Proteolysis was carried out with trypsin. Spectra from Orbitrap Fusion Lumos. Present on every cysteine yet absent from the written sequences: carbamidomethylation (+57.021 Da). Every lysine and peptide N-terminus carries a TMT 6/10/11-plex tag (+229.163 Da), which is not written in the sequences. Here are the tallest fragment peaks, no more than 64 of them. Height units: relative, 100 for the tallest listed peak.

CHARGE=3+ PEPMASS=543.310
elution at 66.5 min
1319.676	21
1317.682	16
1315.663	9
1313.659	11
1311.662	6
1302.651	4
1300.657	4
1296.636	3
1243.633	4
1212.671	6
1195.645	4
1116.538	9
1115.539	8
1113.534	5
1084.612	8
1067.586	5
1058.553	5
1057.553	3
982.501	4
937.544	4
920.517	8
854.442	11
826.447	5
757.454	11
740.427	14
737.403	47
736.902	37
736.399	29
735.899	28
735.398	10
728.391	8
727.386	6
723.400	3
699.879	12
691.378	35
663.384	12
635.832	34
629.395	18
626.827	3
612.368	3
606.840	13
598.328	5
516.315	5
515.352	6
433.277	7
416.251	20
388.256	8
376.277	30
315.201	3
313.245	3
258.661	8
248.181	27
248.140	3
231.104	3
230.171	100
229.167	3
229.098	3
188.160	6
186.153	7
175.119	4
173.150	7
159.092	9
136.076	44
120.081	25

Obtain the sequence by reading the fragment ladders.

The precursor m/z of 543.310 at charge 3+ translates to a neutral mass of 1626.908 Da.

y ladder, starting at 19.018 for water plus a proton, read from the C-terminus:
y1 376.277: +357.259 = K(+229.16)
y 937.544: +561.267 = a gap (residues unknown)
y 1084.612: +147.068 = F
y 1212.671: +128.059 = Q
The whole peptide (MH+) lies 415.24 above the last y ion, matching W with the terminal +229.16

b series, N-terminal residue first, counted from a proton (1.007):
b1 416.251: +415.244 = W with the terminal +229.16
b3 691.378: +275.127 = maybe F + Q; order not shown
b4 854.442: +163.064 = Y
b5 982.501: +128.059 = Q
From the last b ion up to MH+ less water: 627.40 = a gap (residues unknown)

Between the cleavages of b 982.501 and y 376.277, by the precursor mass: 270.14 = maybe N + R; order not shown

That gives WQFYQ[270.14]K; these steps do not settle the rest.

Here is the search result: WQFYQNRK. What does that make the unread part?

NR weighs 270.144, for the gap of 270.14.
Its calculated mass is 1626.904 Da, and the precursor gives 1626.908.

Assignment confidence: 0.99
Assigned peaks:
imm(F) 120.081
imm(Y) 136.076
imm(W) 159.092
whole tag 230.171
y3-NH3²⁺ 315.201
y1 376.277
a1 388.256
b1 416.251
y2-NH3 515.352
a2 516.315
y7-NH3²⁺ 598.328
y7²⁺ 606.840
b7²⁺ 626.827
y3-NH3 629.395
a3 663.384
b3 691.378
y4-NH3 757.454
a4 826.447
b4 854.442
y5-NH3 920.517
y5 937.544
b5 982.501
y6-NH3 1067.586
y6 1084.612
y7-NH3 1195.645
y7 1212.671